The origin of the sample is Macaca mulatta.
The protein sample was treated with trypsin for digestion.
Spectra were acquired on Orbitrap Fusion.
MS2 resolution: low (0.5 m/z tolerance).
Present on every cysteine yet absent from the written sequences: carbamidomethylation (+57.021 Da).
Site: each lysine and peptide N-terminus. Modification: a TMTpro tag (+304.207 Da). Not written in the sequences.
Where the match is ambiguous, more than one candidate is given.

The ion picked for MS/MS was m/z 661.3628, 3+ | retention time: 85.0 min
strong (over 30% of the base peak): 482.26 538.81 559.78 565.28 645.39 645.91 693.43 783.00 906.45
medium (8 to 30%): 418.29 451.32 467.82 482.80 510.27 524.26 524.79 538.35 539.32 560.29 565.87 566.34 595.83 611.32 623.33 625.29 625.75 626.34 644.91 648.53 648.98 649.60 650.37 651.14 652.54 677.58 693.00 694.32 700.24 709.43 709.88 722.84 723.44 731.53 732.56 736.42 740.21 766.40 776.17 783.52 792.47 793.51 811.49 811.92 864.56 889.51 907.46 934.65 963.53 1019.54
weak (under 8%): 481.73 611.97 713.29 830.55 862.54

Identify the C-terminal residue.
That is arginine (R).

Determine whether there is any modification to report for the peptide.
Nope.

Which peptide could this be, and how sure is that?
SSSGLQVLNVQFGGER
Estimated probability: 99%

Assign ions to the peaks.
y4 418.29
a2 451.32
b7++ 482.26
y9++ 510.27
a3 538.35
b8++ 538.81
y10++ 559.78
y5 565.28
b9++ 595.83
b4 623.33
b10++ 645.39
y6 693.43
y6 iso1 694.32
b5 736.42
b12++ 783.00
y7 792.47
b13++ 811.49
b6 864.56
y8 906.45
y8 iso1 907.46
b7 963.53
y9 1019.54

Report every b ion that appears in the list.
b4, b5, b6, b7, b8, b9, b10, b12 and b13.

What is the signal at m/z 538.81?
At m/z 538.81: b8++, corresponding to the first 8 residues (SSSGLQVL), charge 2+.